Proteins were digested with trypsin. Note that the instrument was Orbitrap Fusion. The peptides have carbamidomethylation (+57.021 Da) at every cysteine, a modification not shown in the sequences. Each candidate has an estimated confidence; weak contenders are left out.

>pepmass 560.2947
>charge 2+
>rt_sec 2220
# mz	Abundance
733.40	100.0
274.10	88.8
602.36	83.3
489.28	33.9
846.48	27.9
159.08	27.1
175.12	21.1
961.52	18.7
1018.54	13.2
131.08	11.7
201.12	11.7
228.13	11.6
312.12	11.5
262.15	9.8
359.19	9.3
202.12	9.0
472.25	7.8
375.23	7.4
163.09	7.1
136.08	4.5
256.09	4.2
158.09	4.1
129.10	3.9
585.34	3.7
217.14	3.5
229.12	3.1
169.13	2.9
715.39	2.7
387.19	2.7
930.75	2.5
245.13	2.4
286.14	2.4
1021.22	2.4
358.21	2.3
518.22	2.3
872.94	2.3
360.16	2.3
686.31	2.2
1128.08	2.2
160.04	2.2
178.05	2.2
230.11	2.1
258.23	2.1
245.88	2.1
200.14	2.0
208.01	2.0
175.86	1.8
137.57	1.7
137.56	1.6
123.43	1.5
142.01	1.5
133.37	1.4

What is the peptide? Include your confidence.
{"TGDLMLNLSR": "99%"}

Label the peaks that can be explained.
131.08: a2+
158.09: y1-NH3+
159.08: b2+
175.12: y1+
200.14: int. LN-CO
201.12: int. LS
217.14: int. LM-CO
228.13: int. LN
229.12: int. DL
245.13: int. LM
256.09: b3-H2O+
262.15: y2+
274.10: b3+
286.14: int. GDL
358.21: y3-NH3+
359.19: a4+
360.16: int. DLM
375.23: y3+
387.19: b4+
472.25: y4-NH3+
489.28: y4+
518.22: b5+
585.34: y5-NH3+
602.36: y5+
715.39: y6-H2O+
733.40: y6+
846.48: y7+
961.52: y8+
1018.54: y9+

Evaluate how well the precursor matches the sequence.
-0.5 ppm, based on a calculated m/z of 560.2950.

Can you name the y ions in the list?
y1, y2, y3, y4, y5, y6, y7, y8 and y9.

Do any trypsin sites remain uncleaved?
No, none.

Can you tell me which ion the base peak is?
The peak at m/z 733.40 belongs to y6+, i.e. the last 6 residues (MLNLSR), charge 1+.